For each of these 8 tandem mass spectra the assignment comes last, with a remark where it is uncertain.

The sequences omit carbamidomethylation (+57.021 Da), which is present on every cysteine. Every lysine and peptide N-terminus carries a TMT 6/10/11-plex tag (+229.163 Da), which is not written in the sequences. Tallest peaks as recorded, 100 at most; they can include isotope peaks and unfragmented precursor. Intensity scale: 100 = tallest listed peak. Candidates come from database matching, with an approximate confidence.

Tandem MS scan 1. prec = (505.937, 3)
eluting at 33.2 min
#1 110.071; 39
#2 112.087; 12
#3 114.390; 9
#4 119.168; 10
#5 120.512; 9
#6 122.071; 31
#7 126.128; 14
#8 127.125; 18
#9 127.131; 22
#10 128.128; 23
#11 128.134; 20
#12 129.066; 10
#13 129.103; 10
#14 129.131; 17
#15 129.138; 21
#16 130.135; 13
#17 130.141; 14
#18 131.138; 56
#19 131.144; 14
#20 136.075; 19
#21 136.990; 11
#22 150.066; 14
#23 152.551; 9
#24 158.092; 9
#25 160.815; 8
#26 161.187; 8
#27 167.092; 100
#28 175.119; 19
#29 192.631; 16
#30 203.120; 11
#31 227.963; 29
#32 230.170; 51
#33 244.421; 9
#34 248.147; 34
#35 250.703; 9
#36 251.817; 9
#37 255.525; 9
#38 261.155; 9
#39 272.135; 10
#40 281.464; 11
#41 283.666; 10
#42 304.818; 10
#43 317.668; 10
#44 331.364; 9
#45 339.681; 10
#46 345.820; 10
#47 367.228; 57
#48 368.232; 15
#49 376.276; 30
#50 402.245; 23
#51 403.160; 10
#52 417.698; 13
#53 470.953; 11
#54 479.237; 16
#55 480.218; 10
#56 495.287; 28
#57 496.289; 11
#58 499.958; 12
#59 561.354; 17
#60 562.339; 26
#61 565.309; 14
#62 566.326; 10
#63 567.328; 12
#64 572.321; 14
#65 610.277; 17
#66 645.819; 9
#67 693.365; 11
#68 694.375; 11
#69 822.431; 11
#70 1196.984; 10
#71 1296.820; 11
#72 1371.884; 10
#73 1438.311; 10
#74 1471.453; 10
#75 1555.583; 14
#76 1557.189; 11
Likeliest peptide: HQAQQQYLNR isolated at M+1
Confidence: 0.85
Modifications: only the fixed ones; Calculated mass: 1513.7953 Da; Matched intensity: 50%; Bonds covered: 8 of 9; From protein: Protein cup (cup, Q9VMA3); Position in protein: 987-996
Assigned peaks: 110.071 immonium H | 112.087 immonium R-NH3 | 126.128 tag reporter | 127.125 tag reporter | 127.131 tag reporter | 128.128 tag reporter | 128.134 tag reporter | 129.131 tag reporter | 129.138 tag reporter | 130.135 tag reporter | 130.141 tag reporter | 131.138 tag reporter | 131.144 tag reporter | 136.075 immonium Y | 158.092 y1-NH3 | 175.119 y1 | 230.170 whole tag | 248.147 b2²⁺ | 272.135 y2-NH3 | 283.666 b3²⁺ | 367.228 b1 | 368.232 b1 iso1 | 402.245 y3 | 495.287 b2 | 496.289 b2 iso1 | 565.309 y4 | 566.326 b3 | 567.328 b3 iso1 | 693.365 y5 | 694.375 b4 | 822.431 b5

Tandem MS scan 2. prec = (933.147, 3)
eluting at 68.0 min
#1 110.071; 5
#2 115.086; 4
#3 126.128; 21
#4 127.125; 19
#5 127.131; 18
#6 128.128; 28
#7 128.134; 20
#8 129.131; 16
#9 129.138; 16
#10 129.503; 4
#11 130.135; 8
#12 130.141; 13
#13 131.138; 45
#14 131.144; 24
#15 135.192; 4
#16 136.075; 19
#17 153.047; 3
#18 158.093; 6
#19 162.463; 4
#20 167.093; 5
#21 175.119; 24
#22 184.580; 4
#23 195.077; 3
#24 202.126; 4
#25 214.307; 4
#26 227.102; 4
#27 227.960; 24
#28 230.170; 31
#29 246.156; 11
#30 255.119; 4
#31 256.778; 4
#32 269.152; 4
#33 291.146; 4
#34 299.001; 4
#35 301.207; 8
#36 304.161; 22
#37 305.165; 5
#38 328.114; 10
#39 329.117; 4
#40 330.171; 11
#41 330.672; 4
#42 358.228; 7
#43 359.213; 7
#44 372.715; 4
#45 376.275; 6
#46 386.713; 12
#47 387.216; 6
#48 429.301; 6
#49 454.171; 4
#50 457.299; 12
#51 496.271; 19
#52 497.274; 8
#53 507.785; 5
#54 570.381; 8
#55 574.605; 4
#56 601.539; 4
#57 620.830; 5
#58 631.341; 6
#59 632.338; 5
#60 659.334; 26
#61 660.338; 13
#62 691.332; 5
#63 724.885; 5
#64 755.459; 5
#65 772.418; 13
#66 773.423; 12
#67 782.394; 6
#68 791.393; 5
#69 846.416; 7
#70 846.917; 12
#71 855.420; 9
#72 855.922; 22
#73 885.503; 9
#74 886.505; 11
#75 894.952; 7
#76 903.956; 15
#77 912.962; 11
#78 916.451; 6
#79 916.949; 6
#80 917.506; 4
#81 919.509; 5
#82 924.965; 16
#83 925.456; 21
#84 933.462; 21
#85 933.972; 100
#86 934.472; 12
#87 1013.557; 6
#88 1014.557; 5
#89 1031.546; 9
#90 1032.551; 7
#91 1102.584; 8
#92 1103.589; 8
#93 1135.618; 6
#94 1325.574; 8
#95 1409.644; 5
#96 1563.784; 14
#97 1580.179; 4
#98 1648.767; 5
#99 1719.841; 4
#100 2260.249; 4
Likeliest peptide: EHYILQQNPDDLANGSATIIEAR
Confidence: 0.99
Modifications: only the fixed ones; Calculated mass: 2796.4245 Da; Matched intensity: 49%; Bonds covered: 11 of 22; From protein: Insulator binding factor 1, isoform A (Ibf1, Q9VHG5); Position in protein: 163-185
Assigned peaks: 110.071 immonium H | 126.128 tag reporter | 127.125 tag reporter | 127.131 tag reporter | 128.128 tag reporter | 128.134 tag reporter | 129.131 tag reporter | 129.138 tag reporter | 130.135 tag reporter | 130.141 tag reporter | 131.138 tag reporter | 131.144 tag reporter | 136.075 immonium Y | 158.093 y1-NH3 | 175.119 y1 | 230.170 whole tag | 246.156 y2 | 328.114 int PDD | 329.117 int PDD iso1 | 330.171 b3²⁺ | 330.672 b3²⁺ iso1 | 359.213 b1 | 386.713 b4²⁺ | 387.216 b4²⁺ iso1 | 496.271 b2 | 497.274 b2 iso1 | 631.341 a3 | 659.334 b3 | 660.338 b3 iso1 | 772.418 b4 | 773.423 b4 iso1 | 885.503 b5 | 917.506 y9 | 1013.557 b6 | 1014.557 b6 iso1 | 1031.546 y10 | 1032.551 y10 iso1 | 1102.584 y11 | 1103.589 y11 iso1

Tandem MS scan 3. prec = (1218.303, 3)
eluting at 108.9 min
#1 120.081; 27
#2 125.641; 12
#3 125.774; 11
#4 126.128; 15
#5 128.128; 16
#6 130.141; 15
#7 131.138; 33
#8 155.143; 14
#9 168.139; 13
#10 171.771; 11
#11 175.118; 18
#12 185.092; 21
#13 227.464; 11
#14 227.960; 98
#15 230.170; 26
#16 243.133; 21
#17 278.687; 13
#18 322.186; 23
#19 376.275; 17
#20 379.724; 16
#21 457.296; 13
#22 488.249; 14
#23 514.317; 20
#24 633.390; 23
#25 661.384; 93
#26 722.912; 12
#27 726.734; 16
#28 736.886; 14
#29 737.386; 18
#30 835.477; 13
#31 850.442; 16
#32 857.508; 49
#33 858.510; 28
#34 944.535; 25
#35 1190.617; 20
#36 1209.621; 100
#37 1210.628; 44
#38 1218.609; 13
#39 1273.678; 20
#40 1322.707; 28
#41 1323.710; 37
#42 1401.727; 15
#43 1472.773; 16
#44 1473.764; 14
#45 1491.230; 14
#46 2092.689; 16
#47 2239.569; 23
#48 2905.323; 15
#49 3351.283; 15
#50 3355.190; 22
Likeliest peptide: GGIGFPVSGGSGAQAAGADLETTVLPYVQSLAEFR isolated at M+1
Confidence: 0.90
Modifications: only the fixed ones; Calculated mass: 3650.8783 Da; Matched intensity: 63%; Bonds covered: 13 of 34; From protein: Cysteine--tRNA ligase, cytoplasmic (CysRS, Q7KN90); Position in protein: 557-591
Assigned peaks: 120.081 immonium F | 126.128 tag reporter | 128.128 tag reporter | 130.141 tag reporter | 131.138 tag reporter | 175.118 y1 | 230.170 whole tag | 243.133 int LE | 322.186 y2 | 457.296 b3 | 488.249 int PYVQ | 514.317 b4 | 633.390 a5 | 661.384 b5 | 850.442 y7 | 857.508 b7 | 858.510 b7 iso1 | 944.535 b8 | 1209.621 y10 | 1210.628 y10 iso1 | 1273.678 b13 | 1322.707 y11 | 1323.710 y11 iso1 | 1401.727 b14 | 1472.773 b15 | 1473.764 b15 iso1

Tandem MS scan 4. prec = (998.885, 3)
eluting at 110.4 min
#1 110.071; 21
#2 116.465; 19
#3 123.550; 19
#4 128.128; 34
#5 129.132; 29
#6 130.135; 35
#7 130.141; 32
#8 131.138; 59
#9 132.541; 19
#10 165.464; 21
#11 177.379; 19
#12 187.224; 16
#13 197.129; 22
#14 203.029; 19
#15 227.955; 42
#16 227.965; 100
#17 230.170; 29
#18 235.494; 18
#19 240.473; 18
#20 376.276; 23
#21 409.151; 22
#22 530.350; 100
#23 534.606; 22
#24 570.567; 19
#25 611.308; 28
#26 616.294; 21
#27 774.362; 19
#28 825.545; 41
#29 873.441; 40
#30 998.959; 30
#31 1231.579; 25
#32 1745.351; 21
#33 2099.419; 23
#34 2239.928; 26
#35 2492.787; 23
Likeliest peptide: MYSYVTQELVDVVNANLPVVPGK isolated at M+1
Confidence: 0.85
Modifications: only the fixed ones; Calculated mass: 2992.6349 Da; Matched intensity: 47%; Bonds covered: 7 of 22
Assigned peaks: 128.128 tag reporter | 129.132 tag reporter | 130.135 tag reporter | 130.141 tag reporter | 131.138 tag reporter | 230.170 whole tag | 376.276 y1 | 530.350 y3 | 611.308 b3 | 774.362 b4 | 825.545 y6 | 873.441 b5 | 1231.579 b8

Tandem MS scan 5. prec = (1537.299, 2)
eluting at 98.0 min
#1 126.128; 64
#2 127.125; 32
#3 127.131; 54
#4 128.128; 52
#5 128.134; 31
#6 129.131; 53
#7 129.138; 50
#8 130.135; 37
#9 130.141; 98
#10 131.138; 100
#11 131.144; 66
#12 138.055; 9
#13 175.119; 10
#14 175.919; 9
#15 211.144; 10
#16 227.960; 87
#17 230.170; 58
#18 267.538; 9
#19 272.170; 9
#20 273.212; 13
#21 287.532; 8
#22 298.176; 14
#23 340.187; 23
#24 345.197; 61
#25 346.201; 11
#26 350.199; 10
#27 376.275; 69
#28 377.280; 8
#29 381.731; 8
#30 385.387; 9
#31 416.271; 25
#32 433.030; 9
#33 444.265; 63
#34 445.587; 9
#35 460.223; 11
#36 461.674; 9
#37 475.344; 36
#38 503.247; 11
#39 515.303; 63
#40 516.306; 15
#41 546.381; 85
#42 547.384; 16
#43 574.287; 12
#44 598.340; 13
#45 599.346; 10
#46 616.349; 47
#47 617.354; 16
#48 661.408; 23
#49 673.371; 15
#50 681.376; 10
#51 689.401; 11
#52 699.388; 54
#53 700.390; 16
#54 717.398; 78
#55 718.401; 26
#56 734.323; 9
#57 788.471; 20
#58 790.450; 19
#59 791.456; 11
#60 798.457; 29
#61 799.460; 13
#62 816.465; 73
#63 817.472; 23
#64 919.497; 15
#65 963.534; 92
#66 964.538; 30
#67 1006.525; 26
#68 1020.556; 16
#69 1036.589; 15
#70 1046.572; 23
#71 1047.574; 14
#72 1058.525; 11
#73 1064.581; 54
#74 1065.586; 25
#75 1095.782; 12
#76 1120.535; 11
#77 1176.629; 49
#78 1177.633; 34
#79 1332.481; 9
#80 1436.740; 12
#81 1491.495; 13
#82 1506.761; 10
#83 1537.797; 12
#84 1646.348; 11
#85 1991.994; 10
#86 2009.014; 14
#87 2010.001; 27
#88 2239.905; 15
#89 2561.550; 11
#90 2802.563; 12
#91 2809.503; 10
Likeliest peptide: DVATTVFTPLEYACVGLSEEDAVK isolated at M+1
Confidence: 0.99
Modifications: only the fixed ones; Calculated mass: 3071.5779 Da; Matched intensity: 84%; Bonds covered: 17 of 23; From protein: Thioredoxin reductase 1, mitochondrial (Trxr1, P91938); Position in protein: 466-489
Assigned peaks: 126.128 tag reporter | 127.125 tag reporter | 127.131 tag reporter | 128.128 tag reporter | 128.134 tag reporter | 129.131 tag reporter | 129.138 tag reporter | 130.135 tag reporter | 130.141 tag reporter | 131.138 tag reporter | 131.144 tag reporter | 211.144 int PL | 230.170 whole tag | 340.187 int PLE | 345.197 b1 | 346.201 b1 iso1 | 376.275 y1 | 377.280 y1 iso1 | 416.271 a2 | 444.265 b2 | 475.344 y2 | 503.247 int PLEY | 515.303 b3 | 516.306 b3 iso1 | 546.381 y3 | 547.384 y3 iso1 | 574.287 int PLEYA | 598.340 b4-H2O | 599.346 b4-H2O iso1 | 616.349 b4 | 617.354 b4 iso1 | 661.408 y4 | 689.401 a5 | 699.388 b5-H2O | 700.390 b5-H2O iso1 | 717.398 b5 | 718.401 b5 iso1 | 734.323 int PLEYAC | 788.471 a6 | 790.450 y5 | 791.456 y5 iso1 | 798.457 b6-H2O | 799.460 b6-H2O iso1 | 816.465 b6 | 817.472 b6 iso1 | 919.497 y6 | 963.534 b7 | 964.538 b7 iso1 | 1006.525 y7 | 1036.589 a8 | 1046.572 b8-H2O | 1047.574 b8-H2O iso1 | 1064.581 b8 | 1065.586 b8 iso1 | 1176.629 y9 | 1177.633 y9 iso1 | 1506.761 y12 | 1991.994 y16-NH3 | 2009.014 y16 | 2010.001 y16 iso1

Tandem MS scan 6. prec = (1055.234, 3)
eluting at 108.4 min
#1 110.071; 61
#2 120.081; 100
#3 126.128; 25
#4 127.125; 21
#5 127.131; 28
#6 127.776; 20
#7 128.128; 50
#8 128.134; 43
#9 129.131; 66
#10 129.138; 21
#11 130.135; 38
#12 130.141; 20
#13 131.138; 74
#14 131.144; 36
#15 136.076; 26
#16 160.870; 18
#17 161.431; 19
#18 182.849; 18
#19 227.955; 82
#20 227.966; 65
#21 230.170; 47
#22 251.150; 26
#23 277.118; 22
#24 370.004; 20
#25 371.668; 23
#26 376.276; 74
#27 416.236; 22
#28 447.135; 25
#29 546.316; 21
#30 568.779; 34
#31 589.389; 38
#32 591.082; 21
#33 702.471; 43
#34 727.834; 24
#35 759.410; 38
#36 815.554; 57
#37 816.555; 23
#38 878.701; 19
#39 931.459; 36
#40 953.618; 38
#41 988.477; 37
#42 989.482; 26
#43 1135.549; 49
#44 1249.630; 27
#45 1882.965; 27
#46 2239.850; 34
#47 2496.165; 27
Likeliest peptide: LSDVDGDGFLDSDEFALALHLINVK isolated at M+2
Confidence: 0.90
Modifications: only the fixed ones; Calculated mass: 3160.6698 Da; Matched intensity: 66%; Bonds covered: 8 of 24
Assigned peaks: 110.071 immonium H | 120.081 immonium F | 126.128 tag reporter | 127.125 tag reporter | 127.131 tag reporter | 128.128 tag reporter | 128.134 tag reporter | 129.131 tag reporter | 129.138 tag reporter | 130.135 tag reporter | 130.141 tag reporter | 131.138 tag reporter | 131.144 tag reporter | 230.170 whole tag | 251.150 int LH | 277.118 int EF | 376.276 y1 | 447.135 int DSDE | 589.389 y3 | 702.471 y4 | 759.410 b5 | 815.554 y5 | 816.555 y5 iso1 | 931.459 b7 | 988.477 b8 | 989.482 b8 iso1 | 1135.549 b9

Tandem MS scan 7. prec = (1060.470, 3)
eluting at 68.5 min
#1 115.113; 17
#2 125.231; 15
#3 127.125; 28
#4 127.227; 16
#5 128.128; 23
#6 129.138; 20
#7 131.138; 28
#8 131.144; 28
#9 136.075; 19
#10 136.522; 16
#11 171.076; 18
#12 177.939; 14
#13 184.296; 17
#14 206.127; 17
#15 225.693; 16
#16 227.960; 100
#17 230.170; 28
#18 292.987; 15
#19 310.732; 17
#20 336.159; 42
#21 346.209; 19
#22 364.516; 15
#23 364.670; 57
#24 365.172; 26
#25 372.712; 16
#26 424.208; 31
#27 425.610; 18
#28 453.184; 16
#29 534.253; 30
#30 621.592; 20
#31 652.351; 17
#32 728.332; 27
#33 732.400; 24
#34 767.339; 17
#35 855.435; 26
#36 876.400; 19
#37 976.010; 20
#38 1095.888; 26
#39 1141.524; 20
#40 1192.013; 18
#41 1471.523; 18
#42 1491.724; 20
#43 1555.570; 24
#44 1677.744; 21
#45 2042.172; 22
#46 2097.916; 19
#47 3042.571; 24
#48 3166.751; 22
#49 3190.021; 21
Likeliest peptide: SCGHGFYQPNEGSFSCELCGLGQTTR isolated at M+1
Confidence: 0.55
Assigned peaks: 127.125 tag reporter | 128.128 tag reporter | 129.138 tag reporter | 131.138 tag reporter | 131.144 tag reporter | 136.075 immonium Y | 230.170 whole tag | 336.159 b4²⁺ | 364.670 b5²⁺ | 365.172 b5²⁺ iso1 | 534.253 b3 | 728.332 b5 | 732.400 y7

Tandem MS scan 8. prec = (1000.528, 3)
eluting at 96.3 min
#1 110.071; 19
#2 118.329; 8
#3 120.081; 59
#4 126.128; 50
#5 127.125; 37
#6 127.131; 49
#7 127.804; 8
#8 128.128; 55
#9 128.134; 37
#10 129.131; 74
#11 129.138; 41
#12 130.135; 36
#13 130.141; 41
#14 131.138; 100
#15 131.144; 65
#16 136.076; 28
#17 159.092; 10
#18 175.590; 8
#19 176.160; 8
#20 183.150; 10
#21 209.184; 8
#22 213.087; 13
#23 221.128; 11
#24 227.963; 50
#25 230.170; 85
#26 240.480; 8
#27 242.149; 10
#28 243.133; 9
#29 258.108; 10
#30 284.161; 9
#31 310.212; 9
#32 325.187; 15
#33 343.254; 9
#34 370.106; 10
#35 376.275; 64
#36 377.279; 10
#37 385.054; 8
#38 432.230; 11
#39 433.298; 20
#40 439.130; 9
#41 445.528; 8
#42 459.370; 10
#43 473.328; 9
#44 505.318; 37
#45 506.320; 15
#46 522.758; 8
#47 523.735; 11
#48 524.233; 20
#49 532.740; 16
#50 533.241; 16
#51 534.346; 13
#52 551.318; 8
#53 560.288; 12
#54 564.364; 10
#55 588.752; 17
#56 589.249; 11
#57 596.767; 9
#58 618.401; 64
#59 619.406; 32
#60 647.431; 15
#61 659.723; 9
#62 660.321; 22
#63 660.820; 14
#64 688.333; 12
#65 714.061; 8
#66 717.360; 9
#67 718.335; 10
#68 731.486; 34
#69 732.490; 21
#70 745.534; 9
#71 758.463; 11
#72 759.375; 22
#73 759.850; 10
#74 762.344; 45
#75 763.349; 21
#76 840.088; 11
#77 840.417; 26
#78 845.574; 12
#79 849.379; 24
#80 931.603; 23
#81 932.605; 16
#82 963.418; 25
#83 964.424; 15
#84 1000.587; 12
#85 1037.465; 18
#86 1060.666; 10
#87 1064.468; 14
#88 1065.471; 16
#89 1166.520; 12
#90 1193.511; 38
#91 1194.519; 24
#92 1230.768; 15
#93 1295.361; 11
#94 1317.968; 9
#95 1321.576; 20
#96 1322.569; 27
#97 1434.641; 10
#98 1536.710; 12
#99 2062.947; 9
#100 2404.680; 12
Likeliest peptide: SDQSDSNTEQLTFSGLQSLILEK isolated at M+1
Confidence: 0.98
Modifications: only the fixed ones; Calculated mass: 2997.5548 Da; Matched intensity: 63%; Bonds covered: 14 of 22; From protein: Nuclear pore complex protein Nup93-1 (Nup93-1, Q9XZ06); Position in protein: 417-439
Assigned peaks: 120.081 immonium F | 126.128 tag reporter | 127.125 tag reporter | 127.131 tag reporter | 128.128 tag reporter | 128.134 tag reporter | 129.131 tag reporter | 129.138 tag reporter | 130.135 tag reporter | 130.141 tag reporter | 131.138 tag reporter | 131.144 tag reporter | 230.170 whole tag | 376.275 y1 | 377.279 y1 iso1 | 432.230 b2 | 505.318 y2 | 506.320 y2 iso1 | 560.288 b3 | 618.401 y3 | 619.406 y3 iso1 | 731.486 y4 | 732.490 y4 iso1 | 762.344 b5 | 763.349 b5 iso1 | 849.379 b6 | 931.603 y6 | 932.605 y6 iso1 | 963.418 b7 | 964.424 b7 iso1 | 1064.468 b8 | 1065.471 b8 iso1 | 1193.511 b9 | 1194.519 b9 iso1 | 1321.576 b10 | 1322.569 b10 iso1 | 1434.641 b11

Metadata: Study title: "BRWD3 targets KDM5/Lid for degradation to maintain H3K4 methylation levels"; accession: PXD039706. The sample derives from Drosophila melanogaster. The proteins were cleaved with trypsin. For these measurements the instrument was Orbitrap Fusion and fragmentation was done by HCD.